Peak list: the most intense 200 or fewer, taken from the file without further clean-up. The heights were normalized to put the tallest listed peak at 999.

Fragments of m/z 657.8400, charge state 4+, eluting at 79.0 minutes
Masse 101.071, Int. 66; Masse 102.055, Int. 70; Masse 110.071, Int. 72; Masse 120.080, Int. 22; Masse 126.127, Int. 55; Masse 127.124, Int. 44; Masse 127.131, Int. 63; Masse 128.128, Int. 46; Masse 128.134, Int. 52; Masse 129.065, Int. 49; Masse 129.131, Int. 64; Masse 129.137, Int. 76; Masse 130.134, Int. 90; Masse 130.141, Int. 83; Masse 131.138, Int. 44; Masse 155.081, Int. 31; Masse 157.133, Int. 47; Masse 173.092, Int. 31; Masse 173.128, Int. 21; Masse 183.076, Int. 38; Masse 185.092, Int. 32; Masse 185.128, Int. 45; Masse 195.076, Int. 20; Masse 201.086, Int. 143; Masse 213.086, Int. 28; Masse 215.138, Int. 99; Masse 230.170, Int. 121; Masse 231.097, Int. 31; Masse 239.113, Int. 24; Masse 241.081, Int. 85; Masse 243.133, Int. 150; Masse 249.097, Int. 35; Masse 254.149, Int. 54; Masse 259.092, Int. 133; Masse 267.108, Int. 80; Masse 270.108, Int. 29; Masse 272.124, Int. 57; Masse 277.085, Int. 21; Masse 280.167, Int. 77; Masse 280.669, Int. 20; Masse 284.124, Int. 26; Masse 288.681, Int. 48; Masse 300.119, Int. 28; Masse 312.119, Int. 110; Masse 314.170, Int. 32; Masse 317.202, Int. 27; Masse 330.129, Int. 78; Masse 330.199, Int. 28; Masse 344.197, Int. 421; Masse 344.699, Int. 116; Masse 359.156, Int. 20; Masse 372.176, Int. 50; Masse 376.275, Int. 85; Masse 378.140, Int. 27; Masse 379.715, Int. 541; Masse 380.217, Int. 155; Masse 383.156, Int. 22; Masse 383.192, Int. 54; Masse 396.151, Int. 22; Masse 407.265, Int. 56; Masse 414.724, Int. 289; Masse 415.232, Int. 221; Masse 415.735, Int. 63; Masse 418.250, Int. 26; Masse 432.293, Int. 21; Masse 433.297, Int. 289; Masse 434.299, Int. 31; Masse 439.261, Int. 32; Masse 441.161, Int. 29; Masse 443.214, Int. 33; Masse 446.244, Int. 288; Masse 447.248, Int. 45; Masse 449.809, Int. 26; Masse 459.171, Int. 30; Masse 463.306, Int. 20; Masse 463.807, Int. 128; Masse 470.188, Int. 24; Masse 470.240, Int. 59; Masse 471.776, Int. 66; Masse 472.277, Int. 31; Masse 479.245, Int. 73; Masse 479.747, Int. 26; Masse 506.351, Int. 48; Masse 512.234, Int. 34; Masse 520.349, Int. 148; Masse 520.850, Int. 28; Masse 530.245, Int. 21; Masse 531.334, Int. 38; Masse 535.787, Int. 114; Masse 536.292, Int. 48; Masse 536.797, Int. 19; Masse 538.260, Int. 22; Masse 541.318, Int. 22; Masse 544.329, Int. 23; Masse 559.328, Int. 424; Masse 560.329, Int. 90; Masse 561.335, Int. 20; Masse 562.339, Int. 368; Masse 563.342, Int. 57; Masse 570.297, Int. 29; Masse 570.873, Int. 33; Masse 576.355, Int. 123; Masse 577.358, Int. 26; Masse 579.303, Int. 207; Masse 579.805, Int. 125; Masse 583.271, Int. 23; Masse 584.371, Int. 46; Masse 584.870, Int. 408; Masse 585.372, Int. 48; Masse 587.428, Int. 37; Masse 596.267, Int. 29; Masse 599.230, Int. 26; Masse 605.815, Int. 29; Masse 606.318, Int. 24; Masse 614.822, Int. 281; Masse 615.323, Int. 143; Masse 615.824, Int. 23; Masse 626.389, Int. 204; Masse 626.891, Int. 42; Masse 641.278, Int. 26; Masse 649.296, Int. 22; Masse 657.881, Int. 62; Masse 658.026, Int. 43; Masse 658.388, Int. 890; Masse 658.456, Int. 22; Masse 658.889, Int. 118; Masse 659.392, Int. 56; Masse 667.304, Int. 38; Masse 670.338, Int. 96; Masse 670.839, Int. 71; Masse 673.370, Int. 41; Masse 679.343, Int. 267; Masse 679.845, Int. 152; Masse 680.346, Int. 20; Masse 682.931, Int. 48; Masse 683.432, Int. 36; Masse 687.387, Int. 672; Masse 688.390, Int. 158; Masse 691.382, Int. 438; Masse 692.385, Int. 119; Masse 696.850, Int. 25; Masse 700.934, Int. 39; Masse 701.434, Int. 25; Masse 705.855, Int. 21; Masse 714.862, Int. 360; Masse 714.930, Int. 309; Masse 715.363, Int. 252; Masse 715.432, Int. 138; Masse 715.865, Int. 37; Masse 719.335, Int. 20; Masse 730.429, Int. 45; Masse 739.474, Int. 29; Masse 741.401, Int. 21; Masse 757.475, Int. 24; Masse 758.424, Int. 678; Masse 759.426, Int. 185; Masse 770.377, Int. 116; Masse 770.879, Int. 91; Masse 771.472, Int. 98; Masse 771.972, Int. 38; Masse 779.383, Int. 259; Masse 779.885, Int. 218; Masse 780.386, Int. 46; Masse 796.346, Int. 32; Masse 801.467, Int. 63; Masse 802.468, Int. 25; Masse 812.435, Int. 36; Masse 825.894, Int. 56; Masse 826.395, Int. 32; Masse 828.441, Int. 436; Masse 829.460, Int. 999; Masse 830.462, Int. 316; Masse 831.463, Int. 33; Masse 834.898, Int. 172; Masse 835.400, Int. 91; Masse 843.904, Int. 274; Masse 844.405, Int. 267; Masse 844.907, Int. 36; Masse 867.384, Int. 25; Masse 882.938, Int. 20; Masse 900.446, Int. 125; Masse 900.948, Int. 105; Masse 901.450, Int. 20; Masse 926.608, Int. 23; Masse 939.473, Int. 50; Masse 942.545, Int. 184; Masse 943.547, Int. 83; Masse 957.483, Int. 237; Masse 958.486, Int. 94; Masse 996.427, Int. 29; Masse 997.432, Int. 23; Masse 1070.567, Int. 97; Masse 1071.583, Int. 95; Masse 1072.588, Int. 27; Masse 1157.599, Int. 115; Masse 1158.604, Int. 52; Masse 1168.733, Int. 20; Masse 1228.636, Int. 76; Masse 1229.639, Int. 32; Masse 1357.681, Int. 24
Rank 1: (+229.16)-SELQAALEEAEASLEHEEGK(+229.16)
Probability correct: 99%
Modified residues: a TMT 6/10/11-plex tag on the N-terminus and a TMT 6/10/11-plex tag on K20
Chemical formula: C106[13C]8H184N26[15N]2O42
Theoretical neutral mass: 2627.3332 Da
Precursor mass error: -0.9 ppm
Explained intensity: 69%
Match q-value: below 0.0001
Taxon: Mus musculus
Observed mass: 2627.331 Da
Order not fixed by the main ion series: none
Marked peaks:
101.071 → Imm-Q
102.055 → Imm-E
110.071 → Imm-H
126.127 → tag reporter
127.124 → tag reporter
127.131 → tag reporter
128.128 → tag reporter
128.134 → tag reporter
129.131 → tag reporter
129.137 → tag reporter
130.134 → tag reporter
130.141 → tag reporter
131.138 → tag reporter
157.133 → internal-AL-28
173.092 → internal-EA-28
183.076 → internal-EA-18
185.128 → internal-AL
201.086 → internal-EA
215.138 → internal-EL-28
230.170 → cleaved tag
231.097 → internal-EE-28
239.113 → internal-EH-28
241.081 → internal-EE-18
243.133 → internal-EL
249.097 → internal-EH-18
259.092 → internal-EE
267.108 → internal-EH
272.124 → internal-AEA
312.119 → internal-EEA-18
314.170 → internal-ALE
317.202 → b1
330.129 → internal-EEA
359.156 → internal-AEAS
372.176 → internal-LEE
376.275 → y1
378.140 → internal-EHE-18
396.151 → internal-EHE
414.724 → y5(2+)
418.250 → a2
433.297 → y2
434.299 → y2 M+1
443.214 → internal-ALEE
446.244 → b2
447.248 → b2 M+1
459.171 → internal-EEAE
470.240 → y6-18(2+)
479.245 → y6(2+)
479.747 → y6(2+) M+1
531.334 → a3
535.787 → y7(2+)
536.292 → y7(2+) M+1
536.797 → y7(2+) M+2
541.318 → b3-18
544.329 → y3-18
559.328 → b3
560.329 → b3 M+1
561.335 → b3 M+2
562.339 → y3
563.342 → y3 M+1
570.297 → y8-18(2+)
579.303 → y8(2+)
579.805 → y8(2+) M+1
605.815 → y9-18(2+)
606.318 → y9-18(2+) M+1
614.822 → y9(2+)
615.323 → y9(2+) M+1
615.824 → y9(2+) M+2
659.392 → a4
670.338 → y10-18(2+)
670.839 → y10-18(2+) M+1
673.370 → y4-18
679.343 → y10(2+)
679.845 → y10(2+) M+1
680.346 → y10(2+) M+2
687.387 → b4
688.390 → b4 M+1
691.382 → y4
692.385 → y4 M+1
705.855 → y11-18(2+)
714.862 → y11(2+)
715.363 → y11(2+) M+1
715.865 → y11(2+) M+2
730.429 → a5
741.401 → b5-17
758.424 → b5
759.426 → b5 M+1
770.377 → y12-18(2+)
770.879 → y12-18(2+) M+1
779.383 → y12(2+)
779.885 → y12(2+) M+1
780.386 → y12(2+) M+2
801.467 → a6
802.468 → a6 M+1
812.435 → b6-17
828.441 → y5
829.460 → b6
830.462 → b6 M+1
831.463 → b6 M+2
834.898 → y13-18(2+)
835.400 → y13-18(2+) M+1
843.904 → y13(2+)
844.405 → y13(2+) M+1
844.907 → y13(2+) M+2
900.446 → y14(2+)
900.948 → y14(2+) M+1
901.450 → y14(2+) M+2
939.473 → y6-18
942.545 → b7
943.547 → b7 M+1
957.483 → y6
958.486 → y6 M+1
1070.567 → y7
1157.599 → y8
1158.604 → y8 M+1
1228.636 → y9
1229.639 → y9 M+1
1357.681 → y10

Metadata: The sample under study is from Mus musculus. Sample details: strain: C57BL/6J; material: quadriceps muscle; extract: TiO2 phosphopeptide enrichment (acetyl-lysine flow-through); sex: female; mixed groups: young, aged, aged + Corylin, pooled reference. Proteolysis: trypsin. Instrument | Orbitrap Fusion Lumos.